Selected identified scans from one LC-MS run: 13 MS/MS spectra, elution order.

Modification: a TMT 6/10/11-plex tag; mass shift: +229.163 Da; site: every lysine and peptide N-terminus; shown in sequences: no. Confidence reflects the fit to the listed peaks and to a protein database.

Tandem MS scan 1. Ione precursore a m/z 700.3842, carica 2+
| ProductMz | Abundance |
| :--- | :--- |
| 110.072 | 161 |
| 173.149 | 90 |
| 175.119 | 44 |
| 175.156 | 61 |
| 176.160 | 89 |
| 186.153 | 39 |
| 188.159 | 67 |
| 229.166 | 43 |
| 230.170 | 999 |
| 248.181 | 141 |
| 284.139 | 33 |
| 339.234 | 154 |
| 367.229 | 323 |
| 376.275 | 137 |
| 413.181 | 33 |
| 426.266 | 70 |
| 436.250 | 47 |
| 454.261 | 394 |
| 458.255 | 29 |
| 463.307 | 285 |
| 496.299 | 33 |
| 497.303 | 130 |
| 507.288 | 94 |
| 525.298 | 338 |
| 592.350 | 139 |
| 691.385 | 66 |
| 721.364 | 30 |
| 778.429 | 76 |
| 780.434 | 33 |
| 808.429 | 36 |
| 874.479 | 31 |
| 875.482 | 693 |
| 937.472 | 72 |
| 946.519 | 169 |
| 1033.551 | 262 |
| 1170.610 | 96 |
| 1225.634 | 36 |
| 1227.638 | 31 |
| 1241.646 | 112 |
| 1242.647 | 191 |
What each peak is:
| m/z | ion |
|---|---|
| 376.28 | y1+ |
| 463.31 | y2+ |
| 592.35 | y3+ |
| 778.43 | y4+ |
| 875.48 | y5+ |
| 946.52 | y6+ |
| 1033.55 | y7+ |
| 367.23 | b1+ |
| 454.26 | b2+ |
| 525.30 | b3+ |
| 808.43 | b5+ |
| 937.47 | b6+ |
| 436.25 | b2-H2O+ |
| 507.29 | b3-H2O+ |
| 339.23 | a1+ |
| 426.27 | a2+ |
| 497.30 | a3+ |
| 780.43 | a5+ |
| 691.39 | prec-H2O++ |
| 284.14 | internal-PW |
| 413.18 | internal-PWE |
| 110.07 | imm H |
| 230.17 | tag ion |
Ranked matches: {"HSAPWESK": 0.99}

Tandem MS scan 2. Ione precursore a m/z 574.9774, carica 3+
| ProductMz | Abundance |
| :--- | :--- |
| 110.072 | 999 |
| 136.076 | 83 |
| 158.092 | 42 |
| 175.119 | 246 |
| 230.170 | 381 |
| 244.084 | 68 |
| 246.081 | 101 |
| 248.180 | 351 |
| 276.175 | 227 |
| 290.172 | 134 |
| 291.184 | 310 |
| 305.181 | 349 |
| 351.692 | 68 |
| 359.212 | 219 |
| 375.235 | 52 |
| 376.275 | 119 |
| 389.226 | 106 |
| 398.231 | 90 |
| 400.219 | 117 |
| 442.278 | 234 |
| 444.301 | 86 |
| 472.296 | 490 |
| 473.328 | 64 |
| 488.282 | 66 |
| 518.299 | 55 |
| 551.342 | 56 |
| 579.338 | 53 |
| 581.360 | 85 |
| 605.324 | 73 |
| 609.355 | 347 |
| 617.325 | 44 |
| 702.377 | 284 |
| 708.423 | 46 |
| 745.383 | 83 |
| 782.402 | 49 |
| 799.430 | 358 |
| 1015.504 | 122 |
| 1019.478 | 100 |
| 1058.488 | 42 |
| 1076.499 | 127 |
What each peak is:
| m/z | ion |
|---|---|
| 175.12 | y1+ |
| 375.24 | y3+ |
| 605.32 | y5+ |
| 702.38 | y6+ |
| 351.69 | y6++ |
| 799.43 | y7+ |
| 400.22 | y7++ |
| 1015.50 | y9+ |
| 359.21 | b1+ |
| 472.30 | b2+ |
| 609.36 | b3+ |
| 305.18 | b3++ |
| 708.42 | b4+ |
| 398.23 | b5++ |
| 158.09 | y1-NH3+ |
| 782.40 | y7-NH3+ |
| 389.23 | b5-H2O++ |
| 444.30 | a2+ |
| 581.36 | a3+ |
| 110.07 | imm H |
| 230.17 | tag ion |
Ranked matches: {"EIHVSEPPTETVR": 0.99}

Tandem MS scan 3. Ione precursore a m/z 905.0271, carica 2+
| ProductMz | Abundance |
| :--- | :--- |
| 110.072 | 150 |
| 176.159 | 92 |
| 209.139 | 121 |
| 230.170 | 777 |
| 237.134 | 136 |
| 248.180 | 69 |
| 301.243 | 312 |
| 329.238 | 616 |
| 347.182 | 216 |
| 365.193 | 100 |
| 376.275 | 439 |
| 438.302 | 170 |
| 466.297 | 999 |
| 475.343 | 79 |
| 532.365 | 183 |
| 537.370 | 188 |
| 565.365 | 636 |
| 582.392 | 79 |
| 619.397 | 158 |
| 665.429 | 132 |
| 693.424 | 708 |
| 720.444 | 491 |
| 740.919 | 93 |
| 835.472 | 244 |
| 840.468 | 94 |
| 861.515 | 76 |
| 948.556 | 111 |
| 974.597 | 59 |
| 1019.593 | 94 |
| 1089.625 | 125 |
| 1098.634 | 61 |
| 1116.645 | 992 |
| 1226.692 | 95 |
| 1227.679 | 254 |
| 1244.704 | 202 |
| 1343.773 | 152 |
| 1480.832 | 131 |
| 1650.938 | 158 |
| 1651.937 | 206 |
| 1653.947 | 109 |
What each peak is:
| m/z | ion |
|---|---|
| 376.28 | y1+ |
| 475.34 | y2+ |
| 532.37 | y3+ |
| 619.40 | y4+ |
| 720.44 | y5+ |
| 835.47 | y6+ |
| 948.56 | y7+ |
| 1019.59 | y8+ |
| 1116.65 | y9+ |
| 1244.70 | y10+ |
| 1343.77 | y11+ |
| 1480.83 | y12+ |
| 740.92 | y12++ |
| 329.24 | b1+ |
| 466.30 | b2+ |
| 565.37 | b3+ |
| 693.42 | b4+ |
| 861.52 | b6+ |
| 974.60 | b7+ |
| 1089.63 | b8+ |
| 1098.63 | y9-H2O+ |
| 1226.69 | y10-H2O+ |
| 1227.68 | y10-NH3+ |
| 301.24 | a1+ |
| 438.30 | a2+ |
| 537.37 | a3+ |
| 665.43 | a4+ |
| 209.14 | internal-HV-CO |
| 237.13 | internal-HV |
| 365.19 | internal-HVQ |
| 110.07 | imm H |
| 230.17 | tag ion |
Ranked matches: {"VHVQPAIDTSGVK": 0.99}

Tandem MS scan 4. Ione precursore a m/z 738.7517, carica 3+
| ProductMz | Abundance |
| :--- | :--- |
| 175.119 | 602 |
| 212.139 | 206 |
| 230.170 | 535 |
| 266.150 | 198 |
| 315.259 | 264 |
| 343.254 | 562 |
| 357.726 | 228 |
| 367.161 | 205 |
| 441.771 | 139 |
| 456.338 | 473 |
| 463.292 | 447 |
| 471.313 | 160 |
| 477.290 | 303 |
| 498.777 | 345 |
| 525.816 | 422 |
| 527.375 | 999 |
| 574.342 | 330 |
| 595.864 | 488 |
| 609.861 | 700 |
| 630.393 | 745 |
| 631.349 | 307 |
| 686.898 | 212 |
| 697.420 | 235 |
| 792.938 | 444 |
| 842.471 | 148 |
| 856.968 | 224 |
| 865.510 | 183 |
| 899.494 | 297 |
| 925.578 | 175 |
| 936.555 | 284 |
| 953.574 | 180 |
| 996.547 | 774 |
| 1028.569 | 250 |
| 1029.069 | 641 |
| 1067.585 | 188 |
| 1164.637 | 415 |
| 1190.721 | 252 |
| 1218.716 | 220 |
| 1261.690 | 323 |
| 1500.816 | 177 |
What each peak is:
| m/z | ion |
|---|---|
| 175.12 | y1+ |
| 630.39 | y5+ |
| 842.47 | y7+ |
| 899.49 | y8+ |
| 996.55 | y9+ |
| 498.78 | y9++ |
| 1067.59 | y10+ |
| 1164.64 | y11+ |
| 1261.69 | y12+ |
| 631.35 | y12++ |
| 1500.82 | y15+ |
| 343.25 | b1+ |
| 471.31 | b2+ |
| 357.73 | b4++ |
| 441.77 | b6++ |
| 953.57 | b7+ |
| 477.29 | b7++ |
| 525.82 | b8++ |
| 574.34 | b9++ |
| 1218.72 | b10+ |
| 609.86 | b10++ |
| 686.90 | b12++ |
| 792.94 | b14++ |
| 856.97 | b15++ |
| 697.42 | b4-NH3+ |
| 865.51 | b6-NH3+ |
| 936.56 | b7-NH3+ |
| 315.26 | a1+ |
| 925.58 | a7+ |
| 1190.72 | a10+ |
| 266.15 | internal-APP |
| 367.16 | internal-PGPD |
| 230.17 | tag ion |
Ranked matches: {"LQSRPAAPPAPGPDQLTLR": 0.99}

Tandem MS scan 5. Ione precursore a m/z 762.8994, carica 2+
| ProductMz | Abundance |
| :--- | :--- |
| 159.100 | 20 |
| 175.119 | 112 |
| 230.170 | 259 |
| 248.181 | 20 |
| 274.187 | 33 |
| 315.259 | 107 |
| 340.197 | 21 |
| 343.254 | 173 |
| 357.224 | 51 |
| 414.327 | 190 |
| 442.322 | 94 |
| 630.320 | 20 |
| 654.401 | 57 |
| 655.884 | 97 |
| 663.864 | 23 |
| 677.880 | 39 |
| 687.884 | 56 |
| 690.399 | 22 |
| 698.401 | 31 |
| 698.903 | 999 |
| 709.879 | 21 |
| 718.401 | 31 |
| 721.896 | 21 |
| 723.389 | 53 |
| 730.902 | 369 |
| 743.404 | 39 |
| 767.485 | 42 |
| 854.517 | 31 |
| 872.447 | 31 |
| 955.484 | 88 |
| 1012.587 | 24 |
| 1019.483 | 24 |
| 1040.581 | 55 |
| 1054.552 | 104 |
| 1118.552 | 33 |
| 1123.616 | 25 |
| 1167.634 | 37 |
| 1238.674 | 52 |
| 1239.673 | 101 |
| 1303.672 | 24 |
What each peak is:
| m/z | ion |
|---|---|
| 175.12 | y1+ |
| 274.19 | y2+ |
| 343.25 | b1+ |
| 442.32 | b2+ |
| 718.40 | b4+ |
| 357.22 | y3-CH4SO+ |
| 630.32 | y6-CH4SO+ |
| 743.40 | y7-CH4SO+ |
| 872.45 | y8-CH4SO+ |
| 1019.48 | y9-CH4SO+ |
| 1118.55 | y10-CH4SO+ |
| 654.40 | b4-CH4SO+ |
| 767.49 | b5-CH4SO+ |
| 854.52 | b6-CH4SO+ |
| 1040.58 | b8-CH4SO+ |
| 315.26 | a1+ |
| 414.33 | a2+ |
| 730.90 | prec-CH4SO++ |
| 230.17 | tag ion |
Ranked matches: {"LVM(ox)ELSGEM(ox)VR": 0.99}

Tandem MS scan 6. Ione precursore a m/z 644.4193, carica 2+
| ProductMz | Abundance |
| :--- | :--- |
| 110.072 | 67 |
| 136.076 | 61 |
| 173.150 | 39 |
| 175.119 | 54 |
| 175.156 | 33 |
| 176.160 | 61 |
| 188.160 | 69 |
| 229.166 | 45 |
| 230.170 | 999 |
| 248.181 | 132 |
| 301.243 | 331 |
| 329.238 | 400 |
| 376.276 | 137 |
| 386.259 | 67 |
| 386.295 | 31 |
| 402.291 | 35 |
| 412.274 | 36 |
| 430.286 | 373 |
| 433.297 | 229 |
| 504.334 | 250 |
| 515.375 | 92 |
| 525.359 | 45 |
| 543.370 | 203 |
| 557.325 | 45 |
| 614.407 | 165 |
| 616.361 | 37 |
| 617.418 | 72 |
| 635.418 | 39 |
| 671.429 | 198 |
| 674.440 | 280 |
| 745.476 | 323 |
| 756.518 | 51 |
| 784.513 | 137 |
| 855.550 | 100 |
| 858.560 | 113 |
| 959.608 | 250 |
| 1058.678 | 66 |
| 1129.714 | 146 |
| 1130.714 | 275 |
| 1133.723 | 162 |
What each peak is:
| m/z | ion |
|---|---|
| 376.28 | y1+ |
| 433.30 | y2+ |
| 504.33 | y3+ |
| 617.42 | y4+ |
| 674.44 | y5+ |
| 745.48 | y6+ |
| 858.56 | y7+ |
| 959.61 | y8+ |
| 329.24 | b1+ |
| 430.29 | b2+ |
| 543.37 | b3+ |
| 614.41 | b4+ |
| 671.43 | b5+ |
| 784.51 | b6+ |
| 855.55 | b7+ |
| 412.27 | b2-H2O+ |
| 525.36 | b3-H2O+ |
| 301.24 | a1+ |
| 402.29 | a2+ |
| 515.38 | a3+ |
| 756.52 | a6+ |
| 635.42 | prec-H2O++ |
| 230.17 | tag ion |
Ranked matches: {"VTIAGLAGK": 0.99}

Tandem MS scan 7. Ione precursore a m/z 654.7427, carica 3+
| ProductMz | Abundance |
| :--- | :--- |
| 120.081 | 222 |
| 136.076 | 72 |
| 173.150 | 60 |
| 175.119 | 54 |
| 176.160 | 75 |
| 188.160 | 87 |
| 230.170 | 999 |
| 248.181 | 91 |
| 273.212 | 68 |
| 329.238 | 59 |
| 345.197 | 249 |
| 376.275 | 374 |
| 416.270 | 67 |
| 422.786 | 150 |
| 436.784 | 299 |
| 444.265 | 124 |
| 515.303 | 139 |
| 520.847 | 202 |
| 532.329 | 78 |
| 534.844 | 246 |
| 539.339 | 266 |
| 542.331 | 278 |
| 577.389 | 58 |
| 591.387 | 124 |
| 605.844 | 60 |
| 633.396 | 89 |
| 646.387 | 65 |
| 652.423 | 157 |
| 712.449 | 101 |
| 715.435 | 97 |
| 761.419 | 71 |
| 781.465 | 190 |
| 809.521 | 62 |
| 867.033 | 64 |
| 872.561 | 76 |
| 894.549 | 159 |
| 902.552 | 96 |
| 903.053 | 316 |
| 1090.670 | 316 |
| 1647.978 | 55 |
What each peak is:
| m/z | ion |
|---|---|
| 376.28 | y1+ |
| 539.34 | y2+ |
| 652.42 | y3+ |
| 781.47 | y4+ |
| 894.55 | y5+ |
| 1090.67 | y7+ |
| 809.52 | y10++ |
| 345.20 | b1+ |
| 444.27 | b2+ |
| 515.30 | b3+ |
| 872.56 | b4+ |
| 436.78 | b4++ |
| 534.84 | b6++ |
| 591.39 | b7++ |
| 712.45 | b9++ |
| 416.27 | a2+ |
| 136.08 | imm Y |
| 230.17 | tag ion |
Ranked matches: {"DVAKPVIELYK": 0.99}

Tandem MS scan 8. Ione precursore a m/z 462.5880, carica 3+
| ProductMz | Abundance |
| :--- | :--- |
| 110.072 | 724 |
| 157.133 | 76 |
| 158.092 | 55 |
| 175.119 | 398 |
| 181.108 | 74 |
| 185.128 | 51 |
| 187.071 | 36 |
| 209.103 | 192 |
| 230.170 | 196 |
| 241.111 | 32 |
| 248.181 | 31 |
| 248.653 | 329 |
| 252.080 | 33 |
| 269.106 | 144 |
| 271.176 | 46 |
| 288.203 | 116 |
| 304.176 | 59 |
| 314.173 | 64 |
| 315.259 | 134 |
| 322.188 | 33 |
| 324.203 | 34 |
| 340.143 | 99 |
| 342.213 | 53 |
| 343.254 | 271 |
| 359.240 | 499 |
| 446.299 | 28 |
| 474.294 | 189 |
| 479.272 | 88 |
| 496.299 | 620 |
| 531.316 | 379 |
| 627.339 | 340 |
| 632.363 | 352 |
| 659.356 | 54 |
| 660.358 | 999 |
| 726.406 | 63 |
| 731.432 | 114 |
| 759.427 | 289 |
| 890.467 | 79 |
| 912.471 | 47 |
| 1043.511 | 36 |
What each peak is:
| m/z | ion |
|---|---|
| 175.12 | y1+ |
| 288.20 | y2+ |
| 359.24 | y3+ |
| 496.30 | y4+ |
| 248.65 | y4++ |
| 627.34 | y5+ |
| 314.17 | y5++ |
| 726.41 | y6+ |
| 912.47 | y8+ |
| 1043.51 | y9+ |
| 343.25 | b1+ |
| 474.29 | b2+ |
| 531.32 | b3+ |
| 660.36 | b4+ |
| 759.43 | b5+ |
| 890.47 | b6+ |
| 158.09 | y1-NH3+ |
| 271.18 | y2-NH3+ |
| 342.21 | y3-NH3+ |
| 479.27 | y4-NH3+ |
| 315.26 | a1+ |
| 446.30 | a2+ |
| 632.36 | a4+ |
| 731.43 | a5+ |
| 157.13 | internal-AL-CO |
| 181.11 | internal-HA-CO |
| 185.13 | internal-AL |
| 187.07 | internal-GE |
| 209.10 | internal-HA |
| 241.11 | internal-MH-CO |
| 269.11 | internal-MH |
| 322.19 | internal-HAL |
| 340.14 | internal-MHA |
| 110.07 | imm H |
| 230.17 | tag ion |
Ranked matches: {"IMGEVMHALR": 0.99}

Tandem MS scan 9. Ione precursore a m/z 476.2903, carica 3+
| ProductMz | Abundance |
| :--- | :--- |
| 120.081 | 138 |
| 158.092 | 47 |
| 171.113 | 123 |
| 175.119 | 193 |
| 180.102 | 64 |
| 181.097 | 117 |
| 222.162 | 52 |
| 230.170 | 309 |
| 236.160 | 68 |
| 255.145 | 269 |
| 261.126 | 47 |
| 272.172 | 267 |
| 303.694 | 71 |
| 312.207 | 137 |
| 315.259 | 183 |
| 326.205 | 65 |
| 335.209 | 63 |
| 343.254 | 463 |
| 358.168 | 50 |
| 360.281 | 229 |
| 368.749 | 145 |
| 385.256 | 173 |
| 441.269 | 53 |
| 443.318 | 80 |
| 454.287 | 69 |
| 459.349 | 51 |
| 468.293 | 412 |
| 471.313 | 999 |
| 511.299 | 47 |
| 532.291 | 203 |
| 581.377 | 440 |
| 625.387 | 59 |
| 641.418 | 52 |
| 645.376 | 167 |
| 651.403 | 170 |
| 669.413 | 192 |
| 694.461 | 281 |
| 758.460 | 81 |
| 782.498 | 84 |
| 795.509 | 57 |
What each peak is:
| m/z | ion |
|---|---|
| 175.12 | y1+ |
| 272.17 | y2+ |
| 385.26 | y3+ |
| 532.29 | y4+ |
| 645.38 | y5+ |
| 758.46 | y6+ |
| 343.25 | b1+ |
| 471.31 | b2+ |
| 669.41 | b4+ |
| 782.50 | b5+ |
| 158.09 | y1-NH3+ |
| 255.15 | y2-NH3+ |
| 468.29 | y4-CH4SO+ |
| 581.38 | y5-CH4SO+ |
| 694.46 | y6-CH4SO+ |
| 795.51 | y7-CH4SO+ |
| 454.29 | b2-NH3+ |
| 651.40 | b4-H2O+ |
| 315.26 | a1+ |
| 443.32 | a2+ |
| 641.42 | a4+ |
| 261.13 | internal-LM(ox) |
| 230.17 | tag ion |
Ranked matches: {"IQPTLLM(ox)IPR": 0.99}

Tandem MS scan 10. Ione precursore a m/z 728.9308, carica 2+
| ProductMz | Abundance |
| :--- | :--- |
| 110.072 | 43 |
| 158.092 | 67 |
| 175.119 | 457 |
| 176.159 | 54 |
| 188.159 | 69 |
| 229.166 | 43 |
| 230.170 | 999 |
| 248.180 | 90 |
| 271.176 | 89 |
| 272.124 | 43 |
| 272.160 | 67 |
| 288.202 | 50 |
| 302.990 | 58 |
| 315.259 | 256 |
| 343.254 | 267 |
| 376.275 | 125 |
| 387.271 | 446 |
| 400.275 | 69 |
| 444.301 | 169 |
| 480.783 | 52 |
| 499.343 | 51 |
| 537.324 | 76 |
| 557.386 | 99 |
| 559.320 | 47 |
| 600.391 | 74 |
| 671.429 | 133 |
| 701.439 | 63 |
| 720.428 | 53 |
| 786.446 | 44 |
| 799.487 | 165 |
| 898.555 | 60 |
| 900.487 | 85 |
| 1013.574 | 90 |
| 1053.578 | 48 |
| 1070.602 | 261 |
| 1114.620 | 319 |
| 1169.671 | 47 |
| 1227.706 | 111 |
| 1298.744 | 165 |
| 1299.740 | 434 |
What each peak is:
| m/z | ion |
|---|---|
| 175.12 | y1+ |
| 288.20 | y2+ |
| 387.27 | y3+ |
| 559.32 | y5+ |
| 786.45 | y7+ |
| 900.49 | y8+ |
| 1013.57 | y9+ |
| 1114.62 | y10+ |
| 343.25 | b1+ |
| 444.30 | b2+ |
| 557.39 | b3+ |
| 671.43 | b4+ |
| 799.49 | b5+ |
| 898.56 | b6+ |
| 1070.60 | b8+ |
| 1169.67 | b9+ |
| 158.09 | y1-NH3+ |
| 271.18 | y2-NH3+ |
| 1053.58 | b8-NH3+ |
| 315.26 | a1+ |
| 720.43 | prec-NH3++ |
| 272.12 | internal-VGD |
| 230.17 | tag ion |
Ranked matches: {"ITLNQVGDVLR": 0.99}

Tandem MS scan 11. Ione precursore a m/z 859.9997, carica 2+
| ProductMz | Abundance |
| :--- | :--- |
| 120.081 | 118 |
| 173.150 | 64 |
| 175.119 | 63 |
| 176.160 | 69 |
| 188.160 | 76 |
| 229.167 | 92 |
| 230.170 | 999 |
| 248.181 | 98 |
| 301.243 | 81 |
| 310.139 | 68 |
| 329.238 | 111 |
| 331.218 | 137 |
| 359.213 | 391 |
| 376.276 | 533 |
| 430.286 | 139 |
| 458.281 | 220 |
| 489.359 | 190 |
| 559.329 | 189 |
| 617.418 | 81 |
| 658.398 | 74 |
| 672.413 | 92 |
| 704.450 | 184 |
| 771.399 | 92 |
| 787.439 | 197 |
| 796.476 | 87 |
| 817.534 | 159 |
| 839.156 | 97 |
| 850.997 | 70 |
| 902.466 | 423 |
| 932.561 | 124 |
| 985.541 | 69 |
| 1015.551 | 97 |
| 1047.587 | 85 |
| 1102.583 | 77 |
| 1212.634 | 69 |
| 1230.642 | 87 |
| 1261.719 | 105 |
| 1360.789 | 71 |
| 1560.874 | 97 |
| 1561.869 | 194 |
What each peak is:
| m/z | ion |
|---|---|
| 376.28 | y1+ |
| 489.36 | y2+ |
| 617.42 | y3+ |
| 704.45 | y4+ |
| 817.53 | y5+ |
| 932.56 | y6+ |
| 1047.59 | y7+ |
| 1261.72 | y9+ |
| 1360.79 | y10+ |
| 359.21 | b1+ |
| 458.28 | b2+ |
| 559.33 | b3+ |
| 672.41 | b4+ |
| 787.44 | b5+ |
| 902.47 | b6+ |
| 1015.55 | b7+ |
| 1102.58 | b8+ |
| 1230.64 | b9+ |
| 1212.63 | b9-H2O+ |
| 331.22 | a1+ |
| 430.29 | a2+ |
| 851.00 | prec-H2O++ |
| 230.17 | tag ion |
Ranked matches: {"EVTLDDISQIK": 0.99}

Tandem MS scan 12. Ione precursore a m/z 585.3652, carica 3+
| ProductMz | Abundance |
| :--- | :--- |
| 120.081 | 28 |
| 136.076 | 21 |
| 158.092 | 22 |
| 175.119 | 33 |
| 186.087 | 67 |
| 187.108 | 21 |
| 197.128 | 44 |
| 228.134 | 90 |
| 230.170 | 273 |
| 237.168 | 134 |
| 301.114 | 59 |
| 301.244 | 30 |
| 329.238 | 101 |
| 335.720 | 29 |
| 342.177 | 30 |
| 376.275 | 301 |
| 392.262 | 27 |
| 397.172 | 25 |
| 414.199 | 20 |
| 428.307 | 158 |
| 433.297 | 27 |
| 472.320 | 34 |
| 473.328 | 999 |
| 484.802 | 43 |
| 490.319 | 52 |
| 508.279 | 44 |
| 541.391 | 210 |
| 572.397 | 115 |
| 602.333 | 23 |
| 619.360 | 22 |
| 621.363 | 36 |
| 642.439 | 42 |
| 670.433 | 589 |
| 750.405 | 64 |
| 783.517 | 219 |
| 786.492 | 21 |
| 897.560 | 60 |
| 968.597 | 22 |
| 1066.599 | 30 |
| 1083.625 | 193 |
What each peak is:
| m/z | ion |
|---|---|
| 376.28 | y1+ |
| 473.33 | y2+ |
| 237.17 | y2++ |
| 572.40 | y3+ |
| 786.49 | y5+ |
| 329.24 | b1+ |
| 428.31 | b2+ |
| 541.39 | b3+ |
| 670.43 | b4+ |
| 783.52 | b5+ |
| 897.56 | b6+ |
| 968.60 | b7+ |
| 1083.63 | b8+ |
| 1066.60 | b8-NH3+ |
| 301.24 | a1+ |
| 642.44 | a4+ |
| 158.09 | internal-NA-CO |
| 186.09 | internal-NA |
| 197.13 | internal-VP |
| 228.13 | internal-LN |
| 301.11 | internal-NAD |
| 414.20 | internal-LNAD |
| 230.17 | tag ion |
Ranked matches: {"VVLELNADVVPK": 0.99}

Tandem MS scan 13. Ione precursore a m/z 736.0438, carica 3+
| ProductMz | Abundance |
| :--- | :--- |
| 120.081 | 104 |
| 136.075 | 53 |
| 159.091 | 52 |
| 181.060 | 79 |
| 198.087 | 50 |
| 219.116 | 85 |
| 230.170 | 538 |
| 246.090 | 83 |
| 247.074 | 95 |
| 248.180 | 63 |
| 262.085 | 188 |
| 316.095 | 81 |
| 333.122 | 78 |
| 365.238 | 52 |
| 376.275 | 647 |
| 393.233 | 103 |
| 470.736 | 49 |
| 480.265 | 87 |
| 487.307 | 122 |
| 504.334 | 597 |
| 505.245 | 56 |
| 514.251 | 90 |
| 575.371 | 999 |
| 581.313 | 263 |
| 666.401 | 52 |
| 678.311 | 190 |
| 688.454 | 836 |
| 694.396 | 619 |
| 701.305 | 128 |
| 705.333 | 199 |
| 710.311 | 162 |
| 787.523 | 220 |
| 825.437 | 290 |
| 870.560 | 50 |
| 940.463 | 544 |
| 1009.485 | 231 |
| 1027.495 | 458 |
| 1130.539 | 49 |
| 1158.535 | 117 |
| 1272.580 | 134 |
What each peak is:
| m/z | ion |
|---|---|
| 376.28 | y1+ |
| 504.33 | y2+ |
| 575.37 | y3+ |
| 688.45 | y4+ |
| 787.52 | y5+ |
| 393.23 | b1+ |
| 480.27 | b2+ |
| 581.31 | b3+ |
| 694.40 | b4+ |
| 825.44 | b5+ |
| 940.46 | b6+ |
| 1027.50 | b7+ |
| 1158.54 | b8+ |
| 1272.58 | b9+ |
| 487.31 | y2-NH3+ |
| 870.56 | y6-CH4SO+ |
| 1009.49 | b7-H2O+ |
| 365.24 | a1+ |
| 666.40 | a4+ |
| 1130.54 | a8+ |
| 246.09 | internal-MN |
| 247.07 | internal-MD |
| 262.09 | internal-NM(ox) |
| 333.12 | internal-SMN |
| 136.08 | imm Y |
| 230.17 | tag ion |
Ranked matches: {"YSTLMDSMNM(ox)VLAQK": 0.99}

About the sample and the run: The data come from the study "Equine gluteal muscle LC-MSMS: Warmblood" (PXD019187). The sample under study is from Equus caballus. The study asks which molecular changes drive myofibrillar myopathy (MFM) in Warmblood horses. Gluteus medius biopsies from 5 MFM and 4 control Warmblood horses were profiled by TMT10 quantitative proteomics alongside a separate mRNA-seq dataset. Snap-frozen gluteal muscle in RIPA buffer; FASP trypsin digest; C18 desalting; TMT10 labelling, pooled; OFFGEL fractionation into 12 fractions; EASY-nLC 1200 C18 nano-LC; Q Exactive HF-X, top 20 HCD. Conditions of this sample: strain: Warmblood; material: gluteus medius muscle; mixed groups: myofibrillar myopathy and control horses in one TMT10 set; extract: RIPA buffer protein extract, tryptic peptides. Proteolysis: trypsin.